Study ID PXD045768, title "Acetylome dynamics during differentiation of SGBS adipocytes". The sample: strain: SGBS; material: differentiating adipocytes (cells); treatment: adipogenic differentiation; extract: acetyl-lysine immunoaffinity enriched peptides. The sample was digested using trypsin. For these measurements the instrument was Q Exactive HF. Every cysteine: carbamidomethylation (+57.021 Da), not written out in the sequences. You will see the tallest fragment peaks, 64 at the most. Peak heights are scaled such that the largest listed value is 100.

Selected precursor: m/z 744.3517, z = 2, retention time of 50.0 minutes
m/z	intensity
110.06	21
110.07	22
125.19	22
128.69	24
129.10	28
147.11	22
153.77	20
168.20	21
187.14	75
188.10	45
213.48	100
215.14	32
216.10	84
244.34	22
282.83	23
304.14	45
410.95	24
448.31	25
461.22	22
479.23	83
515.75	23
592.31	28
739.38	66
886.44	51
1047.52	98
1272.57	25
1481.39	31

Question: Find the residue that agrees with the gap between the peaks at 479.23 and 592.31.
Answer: The gap equals 113.08 and corresponds to leucine or isoleucine (L/I), which has a residue mass of 113.08.

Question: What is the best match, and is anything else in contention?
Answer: NTNGSQFFICTAK, firm

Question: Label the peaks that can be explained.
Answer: 147.11 (y1), 479.23 (y4), 592.31 (y5), 739.38 (y6), 886.44 (y7), 216.10 (b2), 129.10 (y1-H2O), 461.22 (y4-H2O), 188.10 (a2)

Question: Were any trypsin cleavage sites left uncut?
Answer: No site was missed.